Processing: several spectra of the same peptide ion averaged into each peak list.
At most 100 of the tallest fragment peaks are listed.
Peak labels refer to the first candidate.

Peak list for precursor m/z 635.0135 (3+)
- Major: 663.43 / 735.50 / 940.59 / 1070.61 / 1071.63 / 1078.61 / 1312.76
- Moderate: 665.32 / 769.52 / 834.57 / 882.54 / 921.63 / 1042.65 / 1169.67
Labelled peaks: 663.43 y5; 1078.61 y10; 1312.76 y12; 882.54 b9; 1070.61 b11; 1169.67 b12; 921.63 b10-H2O; 1071.63 b11 iso1
Interpretation: AVILGHSFGGMVALEFVR [90%]
Molecular formula: C88H139N23O22S

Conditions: This sample is of Zea mays origin. MS2 fragmentation method: HCD. Fragments were measured at unit resolution, so match them within 0.5 m/z.